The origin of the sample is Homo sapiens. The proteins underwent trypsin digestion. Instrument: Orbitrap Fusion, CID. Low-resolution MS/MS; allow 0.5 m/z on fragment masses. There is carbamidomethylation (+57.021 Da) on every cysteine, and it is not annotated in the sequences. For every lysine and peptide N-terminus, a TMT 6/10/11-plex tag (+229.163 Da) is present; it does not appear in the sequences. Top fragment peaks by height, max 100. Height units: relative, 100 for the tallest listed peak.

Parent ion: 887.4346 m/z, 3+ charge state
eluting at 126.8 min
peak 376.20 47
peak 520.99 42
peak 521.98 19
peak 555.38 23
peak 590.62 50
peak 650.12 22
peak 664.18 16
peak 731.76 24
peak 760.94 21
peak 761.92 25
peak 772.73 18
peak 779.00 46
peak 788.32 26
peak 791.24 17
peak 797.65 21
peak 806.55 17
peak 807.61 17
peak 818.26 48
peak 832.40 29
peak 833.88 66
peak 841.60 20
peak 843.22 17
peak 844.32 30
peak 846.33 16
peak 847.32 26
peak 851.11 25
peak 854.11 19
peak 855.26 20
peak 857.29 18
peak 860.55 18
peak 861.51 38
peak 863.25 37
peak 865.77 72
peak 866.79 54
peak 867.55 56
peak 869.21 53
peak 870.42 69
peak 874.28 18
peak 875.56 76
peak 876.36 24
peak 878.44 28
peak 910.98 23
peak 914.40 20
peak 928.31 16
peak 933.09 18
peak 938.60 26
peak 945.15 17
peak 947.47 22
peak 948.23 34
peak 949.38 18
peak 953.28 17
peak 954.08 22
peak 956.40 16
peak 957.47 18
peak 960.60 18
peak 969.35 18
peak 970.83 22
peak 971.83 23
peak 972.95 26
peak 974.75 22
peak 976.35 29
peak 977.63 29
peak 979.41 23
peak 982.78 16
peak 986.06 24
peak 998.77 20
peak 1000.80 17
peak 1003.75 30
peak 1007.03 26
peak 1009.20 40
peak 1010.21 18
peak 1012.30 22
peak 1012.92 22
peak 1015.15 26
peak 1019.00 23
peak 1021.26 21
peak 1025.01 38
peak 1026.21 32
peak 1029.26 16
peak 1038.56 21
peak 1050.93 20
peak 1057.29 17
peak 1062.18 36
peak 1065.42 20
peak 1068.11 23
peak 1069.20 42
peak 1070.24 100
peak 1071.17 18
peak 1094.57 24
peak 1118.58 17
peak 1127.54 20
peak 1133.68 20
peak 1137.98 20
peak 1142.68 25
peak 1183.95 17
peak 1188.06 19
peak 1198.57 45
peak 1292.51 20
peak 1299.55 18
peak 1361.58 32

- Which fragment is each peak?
  376.20 y1+
731.76 y9++
818.26 b12++ or y11++
874.28 y12++
938.60 y13++
1038.56 y15++
1127.54 b8+
1198.57 b9+
1299.55 y8+
1361.58 b10+

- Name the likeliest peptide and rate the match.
  EEPLSQITAYCNSCWDTK (0.90)